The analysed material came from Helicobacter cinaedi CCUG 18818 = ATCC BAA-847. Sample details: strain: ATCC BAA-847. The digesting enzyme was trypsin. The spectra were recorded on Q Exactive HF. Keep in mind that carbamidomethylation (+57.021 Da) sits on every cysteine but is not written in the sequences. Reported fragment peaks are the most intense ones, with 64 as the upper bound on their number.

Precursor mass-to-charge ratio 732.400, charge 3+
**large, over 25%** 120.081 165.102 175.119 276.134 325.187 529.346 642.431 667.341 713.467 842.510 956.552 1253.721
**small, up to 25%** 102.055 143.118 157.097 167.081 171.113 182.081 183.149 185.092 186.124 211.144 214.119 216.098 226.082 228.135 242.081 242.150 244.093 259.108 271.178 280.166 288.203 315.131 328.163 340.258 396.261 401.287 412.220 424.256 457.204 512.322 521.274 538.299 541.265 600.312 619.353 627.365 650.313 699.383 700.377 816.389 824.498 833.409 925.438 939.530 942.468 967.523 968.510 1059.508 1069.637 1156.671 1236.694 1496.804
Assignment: FQPINVNEPSINEALQILR
ID confidence: almost certain
Modified residues: none; Elemental formula: C98H159N27O30; Protein's organism: Helicobacter cinaedi; Order not fixed by the main ion series: F1-Q2, P3-N5, N7-E8
Peaks accounted for:
* 175.119 = y1
* 288.203 = y2
* 401.287 = y3
* 529.346 = y4
* 642.431 = y5
* 713.467 = y6
* 842.510 = y7
* 956.552 = y8
* 1069.637 = y9
* 1156.671 = y10
* 1253.721 = y11
* 627.365 = y11(2+)
* 1496.804 = y13
* 276.134 = b2
* 600.312 = b5
* 699.383 = b6
* 942.468 = b8
* 271.178 = y2-NH3
* 512.322 = y4-NH3
* 824.498 = y7-H2O
* 939.530 = y8-NH3
* 1236.694 = y11-NH3
* 259.108 = b2-NH3
* 925.438 = b8-NH3
* 157.097 = PS-CO internal
* 167.081 = PS-H2O internal
* 183.149 = PI-CO internal
* 185.092 = PS internal
* 186.124 = NV-CO internal
* 211.144 = PI internal
* 214.119 = NV internal
* 216.098 = NE-CO internal
* 226.082 = NE-H2O internal
* 228.135 = IN internal
* 242.150 = LQ internal
* 244.093 = NE internal
* 315.131 = NEA internal
* 325.187 = PIN internal
* 328.163 = NVN internal
* 412.220 = PSIN internal
* 424.256 = PINV internal
* 457.204 = NVNE internal
* 538.299 = PINVN internal
* 541.265 = PSINE internal
* 667.341 = PINVNE internal
* 102.055 = Imm-E
* 120.081 = Imm-F